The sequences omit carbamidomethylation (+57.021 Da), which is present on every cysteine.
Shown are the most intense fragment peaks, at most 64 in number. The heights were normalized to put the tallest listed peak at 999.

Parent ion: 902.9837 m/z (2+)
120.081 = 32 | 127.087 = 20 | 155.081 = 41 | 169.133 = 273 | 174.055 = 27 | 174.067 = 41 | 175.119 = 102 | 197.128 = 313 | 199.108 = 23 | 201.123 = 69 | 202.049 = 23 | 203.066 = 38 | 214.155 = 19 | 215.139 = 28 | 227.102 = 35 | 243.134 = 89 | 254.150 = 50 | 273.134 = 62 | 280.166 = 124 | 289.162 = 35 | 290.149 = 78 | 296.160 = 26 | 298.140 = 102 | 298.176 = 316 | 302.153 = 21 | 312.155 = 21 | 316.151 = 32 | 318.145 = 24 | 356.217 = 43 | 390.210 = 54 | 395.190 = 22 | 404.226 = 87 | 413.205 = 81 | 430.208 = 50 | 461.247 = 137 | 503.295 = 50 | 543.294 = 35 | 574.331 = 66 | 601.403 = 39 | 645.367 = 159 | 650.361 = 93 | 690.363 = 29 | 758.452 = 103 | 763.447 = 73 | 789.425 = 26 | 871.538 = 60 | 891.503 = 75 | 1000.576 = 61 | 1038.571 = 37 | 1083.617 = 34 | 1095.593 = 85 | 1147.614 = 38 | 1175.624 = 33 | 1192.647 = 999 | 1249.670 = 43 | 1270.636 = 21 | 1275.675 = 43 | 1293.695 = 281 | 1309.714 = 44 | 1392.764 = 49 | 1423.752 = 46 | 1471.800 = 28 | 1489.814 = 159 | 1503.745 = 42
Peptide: DSLPVTPGFQLFVTQR
Est. probability: 0.99
Elemental formula: C83H129N21O24
Matched intensity: 70%
Stretches of unproven order: D1-S2, T14-Q15
Ions assigned: y10 1192.65, int(SLP) 298.18, int(PV) 197.13, y11 1293.70, int(PV-28) 169.13, y13 1489.81, int(SLP-18) 280.17, b3-18 298.14, y1 175.12, y5 650.36, y3 404.23, y9 1095.59, b4 413.21, y7 891.50, y6 763.45, int(SL) 201.12, y4 503.30, int(PGFQ) 430.21, y12 1392.76, y11-18 1275.68, int(PG) 155.08, b2 203.07, y8 1038.57, int(PGFQL) 543.29, y10-17 1175.62, b3 316.15, immonium F 120.08, int(PGFQLF) 690.36, y13-18 1471.80, int(TP) 199.11, b4-18 395.19, int(PG-28) 127.09

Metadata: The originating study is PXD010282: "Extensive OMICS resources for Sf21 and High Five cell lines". Species listed for the study: Spodoptera frugiperda and Trichoplusia ni. Sample conditions: strain: Sf21; material: cells; extract: tryptic peptides, high pH reversed-phase prefractionated; method: MaxQuant Andromeda peak list, HCD FTMS. The protein sample was treated with trypsin for digestion. These are deconvoluted peaks, so an ion of higher charge, the precursor included, can appear at its 1+ m/z.